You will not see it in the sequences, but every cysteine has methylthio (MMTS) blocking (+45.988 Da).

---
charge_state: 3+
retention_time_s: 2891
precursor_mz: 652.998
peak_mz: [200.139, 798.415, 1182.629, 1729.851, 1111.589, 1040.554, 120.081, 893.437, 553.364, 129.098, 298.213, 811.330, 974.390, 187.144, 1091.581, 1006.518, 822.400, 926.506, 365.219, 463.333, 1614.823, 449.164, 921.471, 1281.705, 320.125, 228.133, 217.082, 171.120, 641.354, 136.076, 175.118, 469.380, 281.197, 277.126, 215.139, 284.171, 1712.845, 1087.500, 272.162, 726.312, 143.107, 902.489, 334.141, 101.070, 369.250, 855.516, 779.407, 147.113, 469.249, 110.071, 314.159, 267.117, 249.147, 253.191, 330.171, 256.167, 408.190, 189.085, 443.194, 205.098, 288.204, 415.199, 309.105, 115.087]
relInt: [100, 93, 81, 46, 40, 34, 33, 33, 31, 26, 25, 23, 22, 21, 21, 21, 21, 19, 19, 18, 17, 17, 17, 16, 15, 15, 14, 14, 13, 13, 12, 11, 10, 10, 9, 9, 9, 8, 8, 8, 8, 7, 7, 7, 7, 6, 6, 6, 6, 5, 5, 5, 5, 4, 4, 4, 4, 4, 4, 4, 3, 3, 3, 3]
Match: NIDGFEVAANKPSYYIR
ID confidence: 99%
PTMs: none | Calculated monoisotopic mass: 1955.9741 Da | Neutral mass: 1955.972 Da
Peak annotations:
120.081  immonium F
136.076  immonium Y
175.118  y1
200.139  a2
205.098  int GF
228.133  b2
288.204  y2
320.125  int DGF
334.141  int GFE
449.164  int DGFE
641.354  y11 2+
779.407  y13 2+
798.415  y6
926.506  y7
1040.554  y8
1111.589  y9
1182.629  y10
1281.705  y11
1614.823  y14
1712.845  y15-NH3
1729.851  y15

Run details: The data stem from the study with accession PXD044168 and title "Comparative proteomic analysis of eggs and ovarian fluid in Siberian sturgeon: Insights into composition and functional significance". Source species: Acipenser baerii. Enzymatic digestion was performed using trypsin. The measurements were made on Orbitrap Exploris 480.